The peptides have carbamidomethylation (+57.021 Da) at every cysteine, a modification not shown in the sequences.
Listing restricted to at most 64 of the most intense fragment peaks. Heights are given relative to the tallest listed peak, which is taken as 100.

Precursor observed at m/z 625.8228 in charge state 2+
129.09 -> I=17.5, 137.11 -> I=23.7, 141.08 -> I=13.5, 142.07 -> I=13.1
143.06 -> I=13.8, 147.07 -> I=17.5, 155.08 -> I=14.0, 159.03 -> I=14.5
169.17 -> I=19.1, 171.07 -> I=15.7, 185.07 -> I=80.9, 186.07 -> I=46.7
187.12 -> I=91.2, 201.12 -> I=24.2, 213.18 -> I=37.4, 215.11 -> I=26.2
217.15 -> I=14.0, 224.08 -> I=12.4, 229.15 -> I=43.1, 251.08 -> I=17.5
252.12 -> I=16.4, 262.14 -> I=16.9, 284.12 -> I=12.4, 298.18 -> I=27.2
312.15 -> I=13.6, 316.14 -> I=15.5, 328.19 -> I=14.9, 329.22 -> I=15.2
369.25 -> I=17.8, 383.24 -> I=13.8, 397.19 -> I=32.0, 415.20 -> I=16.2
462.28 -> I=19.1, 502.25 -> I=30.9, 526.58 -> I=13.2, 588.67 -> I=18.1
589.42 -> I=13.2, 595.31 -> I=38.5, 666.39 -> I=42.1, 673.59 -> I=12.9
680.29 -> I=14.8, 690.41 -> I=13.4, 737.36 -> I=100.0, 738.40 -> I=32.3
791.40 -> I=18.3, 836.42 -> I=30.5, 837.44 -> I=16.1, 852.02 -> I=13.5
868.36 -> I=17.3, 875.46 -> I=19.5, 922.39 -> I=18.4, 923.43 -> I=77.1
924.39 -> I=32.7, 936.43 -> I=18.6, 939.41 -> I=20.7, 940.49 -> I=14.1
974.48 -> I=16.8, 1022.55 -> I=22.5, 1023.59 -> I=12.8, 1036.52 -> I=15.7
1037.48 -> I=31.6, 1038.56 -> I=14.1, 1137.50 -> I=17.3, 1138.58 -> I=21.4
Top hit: IDVSVAAGHTDR[+10.0083]
ID confidence: 0.99
Elemental formula: C45[13C]6H85N13[15N]4O19 | Calculated monoisotopic mass: 1249.6290 Da | Mass error: +1.6 ppm | Bonds covered: 8 of 11 | Protein match: GRIP1-associated protein 1 (GRIPAP1, Q4V328) | Organism: Homo sapiens | Measured neutral mass: 1249.631 Da
Assignments: y1 185.07, y5 595.31, y6 666.39, y7 737.36, y7 2+ 369.25, y8 836.42, y9 923.43, y9 2+ 462.28, y10 1022.55, y11 1137.50, b2 229.15, b3 328.19, b4 415.20, y3-H2O 383.24, b4-H2O 397.19, a2 201.12, y7 isotope 738.40, y8 isotope 837.44, y9 isotope 924.39, y10 isotope 1023.59

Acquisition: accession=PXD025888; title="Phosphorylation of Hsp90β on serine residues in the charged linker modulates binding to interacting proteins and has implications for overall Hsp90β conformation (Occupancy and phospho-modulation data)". Sample species: Homo sapiens. The spectra were recorded on Orbitrap Fusion. The fragment scans are low resolution (about ±0.5 m/z).